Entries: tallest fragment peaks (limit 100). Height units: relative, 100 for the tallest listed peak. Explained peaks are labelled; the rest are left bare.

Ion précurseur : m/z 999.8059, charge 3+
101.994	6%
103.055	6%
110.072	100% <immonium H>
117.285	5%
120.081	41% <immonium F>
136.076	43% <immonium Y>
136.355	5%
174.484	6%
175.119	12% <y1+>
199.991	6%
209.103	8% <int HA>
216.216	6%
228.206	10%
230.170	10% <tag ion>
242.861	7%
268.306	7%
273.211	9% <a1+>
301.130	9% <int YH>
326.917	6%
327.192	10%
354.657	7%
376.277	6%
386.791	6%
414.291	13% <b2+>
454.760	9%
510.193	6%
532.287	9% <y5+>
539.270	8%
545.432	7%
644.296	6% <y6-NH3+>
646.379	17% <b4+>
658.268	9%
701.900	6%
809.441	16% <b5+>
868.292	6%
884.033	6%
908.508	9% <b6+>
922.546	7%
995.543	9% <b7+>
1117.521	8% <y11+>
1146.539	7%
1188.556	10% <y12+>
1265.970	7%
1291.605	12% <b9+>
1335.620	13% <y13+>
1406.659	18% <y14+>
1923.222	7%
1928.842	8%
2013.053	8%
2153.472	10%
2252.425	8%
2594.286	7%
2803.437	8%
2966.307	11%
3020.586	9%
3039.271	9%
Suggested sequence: (+229.16)-AIMTYVSC(+45.99)FYHAFAGAEQAETAANR
How sure: almost certain, 99%
Modified residues: a TMT 6/10/11-plex tag on the N-terminus and methylthio (MMTS) blocking on C8
Chemical formula: C129[13C]4H198N33[15N]O39S3
Calculated monoisotopic mass: 2996.3822 Da
Matched intensity: 59%
Precursor neutral mass: 2996.396 Da
Order not fixed by the main ion series: A1-I2, M3-T4, C8-F9, Y10-H11, G15-E20, T21-N24

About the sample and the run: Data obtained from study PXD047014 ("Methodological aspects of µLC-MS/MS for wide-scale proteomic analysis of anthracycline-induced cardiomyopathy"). The biological material was derived from Oryctolagus cuniculus. Sample details: strain: New Zealand White; material: left ventricular myocardium; tmt channels: daunorubicin-treated and saline control, 3 animals each. The sample was digested using trypsin. The instrument in this experiment was Q Exactive; ions were fragmented by HCD.